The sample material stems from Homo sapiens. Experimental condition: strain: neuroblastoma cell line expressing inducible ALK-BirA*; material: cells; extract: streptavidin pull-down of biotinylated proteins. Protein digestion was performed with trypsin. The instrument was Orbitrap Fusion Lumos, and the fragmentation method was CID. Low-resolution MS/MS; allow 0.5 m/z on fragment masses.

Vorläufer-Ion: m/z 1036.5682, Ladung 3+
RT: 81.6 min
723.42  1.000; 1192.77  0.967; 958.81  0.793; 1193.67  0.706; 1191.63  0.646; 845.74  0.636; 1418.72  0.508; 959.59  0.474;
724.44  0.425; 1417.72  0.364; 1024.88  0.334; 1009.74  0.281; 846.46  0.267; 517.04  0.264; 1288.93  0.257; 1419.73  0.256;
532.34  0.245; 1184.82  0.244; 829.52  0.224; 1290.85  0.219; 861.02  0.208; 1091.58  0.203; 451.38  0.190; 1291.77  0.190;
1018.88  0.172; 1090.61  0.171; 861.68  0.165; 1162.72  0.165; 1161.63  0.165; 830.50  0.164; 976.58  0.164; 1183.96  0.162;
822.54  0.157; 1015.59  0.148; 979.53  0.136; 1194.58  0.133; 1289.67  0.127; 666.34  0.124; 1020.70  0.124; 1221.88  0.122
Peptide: [TMTpro]-NIPSIFNTPEPTTTQEPLVGSQK[TMTpro] isolated at M+1
Estimated confidence: 85%
Could also be: none found
PTMs: a TMTpro tag on the N-terminus and a TMTpro tag on K23 | Intensity explained: 55% | Protein: HMG box transcription factor BBX (BBX, Q8WY36) | Order taken from the database: N1-I2, P3-I5, P9-E10, P11-T14, P17-L18, S21-Q22
What each peak is:
723.42  1.000 [y4]; 1192.77  0.967 [b19++]; 958.81  0.793 [y15++]; 1193.67  0.706 [?]; 1191.63  0.646 [b8]; 845.74  0.636 [y13++]; 1418.72  0.508 [?]; 959.59  0.474 [?];
724.44  0.425 [y4 M+1]; 1417.72  0.364 [b10]; 1024.88  0.334 [?]; 1009.74  0.281 [?]; 846.46  0.267 [?]; 517.04  0.264 [y7++]; 1288.93  0.257 [?]; 1419.73  0.256 [?];
532.34  0.245 [b2]; 1184.82  0.244 [?]; 829.52  0.224 [b5]; 1290.85  0.219 [?]; 861.02  0.208 [?]; 1091.58  0.203 [?]; 451.38  0.190 [y1]; 1291.77  0.190 [?];
1018.88  0.172 [?]; 1090.61  0.171 [b7]; 861.68  0.165 [?]; 1162.72  0.165 [?]; 1161.63  0.165 [y8]; 830.50  0.164 [?]; 976.58  0.164 [b6]; 1183.96  0.162 [?];
822.54  0.157 [y5]; 1015.59  0.148 [y7-NH3]; 979.53  0.136 [?]; 1194.58  0.133 [?]; 1289.67  0.127 [y9]; 666.34  0.124 [y3]; 1020.70  0.124 [?]; 1221.88  0.122 [?]